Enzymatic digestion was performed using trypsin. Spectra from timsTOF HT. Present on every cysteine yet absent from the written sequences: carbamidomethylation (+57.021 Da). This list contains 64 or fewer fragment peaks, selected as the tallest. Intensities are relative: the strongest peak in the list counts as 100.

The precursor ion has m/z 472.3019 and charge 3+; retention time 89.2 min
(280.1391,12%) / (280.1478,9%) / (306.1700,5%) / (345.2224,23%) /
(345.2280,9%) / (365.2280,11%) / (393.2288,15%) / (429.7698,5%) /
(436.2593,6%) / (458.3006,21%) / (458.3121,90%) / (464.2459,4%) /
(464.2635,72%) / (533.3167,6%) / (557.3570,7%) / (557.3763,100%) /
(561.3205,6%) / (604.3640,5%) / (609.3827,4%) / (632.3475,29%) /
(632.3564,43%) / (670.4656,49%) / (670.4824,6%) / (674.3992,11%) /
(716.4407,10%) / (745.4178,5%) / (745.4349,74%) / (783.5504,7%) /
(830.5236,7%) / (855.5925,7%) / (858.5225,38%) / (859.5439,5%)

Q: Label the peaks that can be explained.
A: {"y3+": 345.2224, "y4+": 458.3121, "y5+": 557.3763, "y6+": 670.4656, "y7+": 783.5504, "b3+": 280.1391, "b4+": 393.2288, "b5+": 464.2635, "b6+": 561.3205, "b7+": 632.3475, "b8+": 745.4349, "b9+": 858.5225, "b9++": 429.7698, "a4+": 365.2280, "a9+": 830.5236}

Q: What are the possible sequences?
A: AAHLAPALLVLLGR
P(correct): 99%
Runners-up: none found

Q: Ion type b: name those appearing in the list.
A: b3, b4, b5, b6, b7, b8 and b9.

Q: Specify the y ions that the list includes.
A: y3, y4, y5, y6 and y7.

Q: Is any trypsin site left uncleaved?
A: Zero.